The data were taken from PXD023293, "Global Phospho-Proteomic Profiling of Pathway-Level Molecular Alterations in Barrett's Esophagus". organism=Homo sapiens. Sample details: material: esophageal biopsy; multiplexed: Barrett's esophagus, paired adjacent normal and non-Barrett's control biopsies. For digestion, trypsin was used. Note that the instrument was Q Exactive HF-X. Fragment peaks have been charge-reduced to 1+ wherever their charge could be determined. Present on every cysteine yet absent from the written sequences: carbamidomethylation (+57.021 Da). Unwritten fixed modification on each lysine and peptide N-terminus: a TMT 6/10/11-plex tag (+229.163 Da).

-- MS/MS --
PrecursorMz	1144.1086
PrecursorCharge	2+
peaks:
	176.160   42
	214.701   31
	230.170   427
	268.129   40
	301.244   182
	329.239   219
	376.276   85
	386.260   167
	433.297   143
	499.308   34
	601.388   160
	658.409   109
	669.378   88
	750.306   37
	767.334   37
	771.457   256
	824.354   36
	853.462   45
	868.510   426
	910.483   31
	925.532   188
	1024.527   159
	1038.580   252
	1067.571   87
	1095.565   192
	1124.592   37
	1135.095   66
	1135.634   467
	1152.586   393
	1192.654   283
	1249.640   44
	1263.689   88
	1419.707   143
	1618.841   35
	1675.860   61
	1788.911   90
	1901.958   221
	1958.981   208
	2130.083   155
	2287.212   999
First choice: VGP(ox)P(ox)GPSGNAGPP(ox)GPP(ox)GPAGK, highly likely
Mods: oxidation on P3, oxidation on P4, oxidation on P13 and oxidation on P16
Chemical formula: C94[13C]8H161N25[15N]2O32
Precursor mass error: +0.7 ppm
Explained intensity: 95%
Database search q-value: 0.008
Measured neutral mass: 2286.203 Da
Labelled peaks: 230.170 is whole tag, 268.129 is internal-P(ox)GP, 301.244 is a1, 329.239 is b1, 376.276 is y1, 386.260 is b2, 433.297 is y2, 499.308 is b3, 601.388 is y4, 658.409 is y5, 669.378 is b5, 771.457 is y6, 853.462 is b7, 868.510 is y7, 910.483 is b8, 925.532 is y8, 1024.527 is b9, 1038.580 is y9, 1067.571 is a10, 1095.565 is b10, 1124.592 is a11, 1135.095 is prec-H2O++, 1135.634 is y10, 1152.586 is b11, 1192.654 is y11, 1249.640 is b12, 1263.689 is y12, 1419.707 is b14, 1618.841 is y16, 1675.860 is y17, 1788.911 is y18, 1901.958 is y19, 1958.981 is y20, 2287.212 is prec